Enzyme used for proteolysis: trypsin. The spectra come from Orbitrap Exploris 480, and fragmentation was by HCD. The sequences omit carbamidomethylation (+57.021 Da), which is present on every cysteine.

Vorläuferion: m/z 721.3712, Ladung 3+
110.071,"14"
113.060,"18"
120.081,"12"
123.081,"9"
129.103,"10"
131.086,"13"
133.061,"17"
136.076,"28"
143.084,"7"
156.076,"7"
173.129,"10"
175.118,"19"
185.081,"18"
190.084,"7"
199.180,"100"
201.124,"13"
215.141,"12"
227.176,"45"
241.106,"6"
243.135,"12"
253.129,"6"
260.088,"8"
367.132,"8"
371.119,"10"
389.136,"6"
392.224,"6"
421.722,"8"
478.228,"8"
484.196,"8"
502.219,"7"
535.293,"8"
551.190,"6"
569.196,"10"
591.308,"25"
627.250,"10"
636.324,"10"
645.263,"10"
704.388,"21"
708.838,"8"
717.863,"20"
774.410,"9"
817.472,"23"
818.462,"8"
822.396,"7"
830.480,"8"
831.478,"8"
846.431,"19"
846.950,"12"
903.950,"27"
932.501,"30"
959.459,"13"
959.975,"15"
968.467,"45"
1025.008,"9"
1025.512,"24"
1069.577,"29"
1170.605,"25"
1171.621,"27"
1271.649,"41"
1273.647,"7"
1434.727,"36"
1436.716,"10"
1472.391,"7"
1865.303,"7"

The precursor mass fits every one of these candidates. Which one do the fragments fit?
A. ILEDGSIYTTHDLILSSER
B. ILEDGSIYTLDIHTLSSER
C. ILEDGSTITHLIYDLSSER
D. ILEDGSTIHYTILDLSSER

Final answer: A, ILEDGSIYTTHDLILSSER. How many b and y ions does each candidate match? 19 for A, 14 for B, 9 for C and 10 for D.

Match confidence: 99%
Ions assigned: 110.07 (H immonium), 136.08 (Y immonium), 173.13 (int. SI-CO), 175.12 (y1), 199.18 (a2), 201.12 (int. SI), 215.14 (int. LE-CO), 227.18 (b2), 243.14 (int. LE), 260.09 (int. DGS), 478.23 (y4), 535.29 (y9++), 591.31 (y5), 636.32 (y11++), 704.39 (y6), 717.86 (y12++), 774.41 (y13++), 817.47 (y7), 846.43 (y15++), 903.95 (y16++), 932.50 (y8), 959.46 (y17-H2O++), 968.47 (y17++), 1025.01 (y18++), 1069.58 (y9), 1170.61 (y10), 1271.65 (y11), 1434.73 (y12)